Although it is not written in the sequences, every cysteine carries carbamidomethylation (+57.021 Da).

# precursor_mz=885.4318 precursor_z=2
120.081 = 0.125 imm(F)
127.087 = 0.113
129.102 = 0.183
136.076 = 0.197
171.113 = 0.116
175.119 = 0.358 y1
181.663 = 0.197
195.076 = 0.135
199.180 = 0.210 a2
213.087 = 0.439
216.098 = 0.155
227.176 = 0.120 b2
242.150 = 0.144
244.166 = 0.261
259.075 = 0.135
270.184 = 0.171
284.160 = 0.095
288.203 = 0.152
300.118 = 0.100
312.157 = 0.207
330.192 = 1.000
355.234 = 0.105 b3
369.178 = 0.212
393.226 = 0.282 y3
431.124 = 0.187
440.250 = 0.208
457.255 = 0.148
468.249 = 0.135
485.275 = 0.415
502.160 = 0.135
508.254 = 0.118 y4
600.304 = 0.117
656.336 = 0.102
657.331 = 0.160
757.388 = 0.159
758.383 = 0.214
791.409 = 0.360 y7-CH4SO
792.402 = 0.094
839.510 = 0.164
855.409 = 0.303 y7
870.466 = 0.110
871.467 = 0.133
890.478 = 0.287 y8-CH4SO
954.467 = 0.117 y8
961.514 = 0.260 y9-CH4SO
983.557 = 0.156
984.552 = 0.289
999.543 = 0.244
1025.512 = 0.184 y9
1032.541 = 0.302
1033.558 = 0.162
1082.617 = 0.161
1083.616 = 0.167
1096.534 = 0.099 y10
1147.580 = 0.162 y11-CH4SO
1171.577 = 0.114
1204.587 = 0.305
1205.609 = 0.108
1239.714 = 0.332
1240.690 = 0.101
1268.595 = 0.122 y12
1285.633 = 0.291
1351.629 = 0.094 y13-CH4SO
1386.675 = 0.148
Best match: LLQM(+15.99)GDAAVSLM(+15.99)DAFR
Confidence: 99%
Chemical formula: C75H124N20O25S2 | Monoisotopic mass: 1768.8488 Da | Explained intensity: 26% | Bond coverage: 10 of 15 | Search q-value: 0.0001 | Protein: Cell division protein FtsZ (ftsZ, P9WN95) | Position in protein: 166-181
Probably mixed in: MSPDVGVVLLTGNGPSPK, charge 2, m/z 884.47; its peaks: 244.17 y2; 485.28 y5; 656.34 y7; 757.39 y8; 870.47 y9; 983.56 y10; 1082.62 y11

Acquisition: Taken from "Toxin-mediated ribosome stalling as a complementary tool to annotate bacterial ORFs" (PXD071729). The sample analysed here came from Mycobacterium tuberculosis H37Rv. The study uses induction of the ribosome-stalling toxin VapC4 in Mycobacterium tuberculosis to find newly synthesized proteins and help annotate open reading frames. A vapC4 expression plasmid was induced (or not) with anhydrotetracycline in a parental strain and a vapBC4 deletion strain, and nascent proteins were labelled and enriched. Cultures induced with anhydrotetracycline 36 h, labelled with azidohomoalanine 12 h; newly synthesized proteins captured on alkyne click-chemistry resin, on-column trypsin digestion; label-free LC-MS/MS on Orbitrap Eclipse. Digested with trypsin. MS instrument: Orbitrap Eclipse.